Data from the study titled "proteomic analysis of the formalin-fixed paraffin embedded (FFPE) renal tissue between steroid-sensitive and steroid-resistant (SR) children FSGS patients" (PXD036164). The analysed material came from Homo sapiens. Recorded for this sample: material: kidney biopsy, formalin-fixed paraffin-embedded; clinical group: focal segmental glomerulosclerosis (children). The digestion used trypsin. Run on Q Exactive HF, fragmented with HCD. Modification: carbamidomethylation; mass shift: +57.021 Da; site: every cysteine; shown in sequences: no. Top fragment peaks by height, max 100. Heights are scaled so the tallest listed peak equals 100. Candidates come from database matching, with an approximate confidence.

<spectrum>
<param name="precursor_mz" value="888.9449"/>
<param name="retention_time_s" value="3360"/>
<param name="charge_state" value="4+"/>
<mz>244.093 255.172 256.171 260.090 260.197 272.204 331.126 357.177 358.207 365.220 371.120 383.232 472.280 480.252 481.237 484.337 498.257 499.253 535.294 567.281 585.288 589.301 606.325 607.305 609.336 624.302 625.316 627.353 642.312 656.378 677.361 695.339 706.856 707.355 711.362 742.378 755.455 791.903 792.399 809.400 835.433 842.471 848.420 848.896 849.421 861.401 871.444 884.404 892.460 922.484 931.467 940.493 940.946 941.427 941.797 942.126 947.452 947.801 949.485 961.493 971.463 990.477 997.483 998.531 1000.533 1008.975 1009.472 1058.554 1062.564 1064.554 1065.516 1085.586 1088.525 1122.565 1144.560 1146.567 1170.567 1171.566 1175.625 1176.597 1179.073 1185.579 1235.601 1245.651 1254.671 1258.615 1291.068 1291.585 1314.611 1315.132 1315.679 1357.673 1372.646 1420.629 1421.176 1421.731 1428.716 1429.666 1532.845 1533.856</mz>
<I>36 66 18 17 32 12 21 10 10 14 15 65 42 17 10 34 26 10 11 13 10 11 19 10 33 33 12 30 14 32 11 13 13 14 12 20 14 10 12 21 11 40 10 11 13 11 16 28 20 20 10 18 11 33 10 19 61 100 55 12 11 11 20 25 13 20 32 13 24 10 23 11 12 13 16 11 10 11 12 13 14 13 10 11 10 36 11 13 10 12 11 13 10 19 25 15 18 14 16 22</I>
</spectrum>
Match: [Formyl]-LLQDSGAPDGTLNIIHGQHEAVNFICDHPDIK, fairly high
Modifications: formylation on the N-terminus
Molecular formula: C154H238N44O51S
Calculated monoisotopic mass: 3551.7103 Da
Precursor mass error: +11.3 ppm
Matched intensity: 36%
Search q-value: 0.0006
Source protein: Methylmalonate-semialdehyde/malonate-semialdehyde dehydrogenase [acylating], mitochondrial (ALDH6A1, Q02252)
Protein positions: 224-255
Taxon: Homo sapiens
Measured neutral mass: 3551.750 Da
Fragment annotation: y2 (260.197) | y4 (472.280) | y5 (609.336) | y7 (884.404) | y8 (997.483) | y9 (1144.560) | y11 (1357.673) | y12 (1428.716) | y17++ (1008.975) | y18++ (1065.516) | y20++ (1179.073) | y25+++ (947.452) | b2 (255.172) | b3 (383.232) | b4 (498.257) | b5 (585.288) | b6 (642.312) | y20-NH3++ (1170.567) | b3-H2O (365.220) | b4-H2O (480.252) | b4-NH3 (481.237) | b5-H2O (567.281) | b6-H2O (624.302) | b7-H2O (695.339) | b8-H2O (792.399) | int. DSG (260.090) | int. QDS (331.126) | int. LQD (357.177) | y17++ M+1 (1009.472)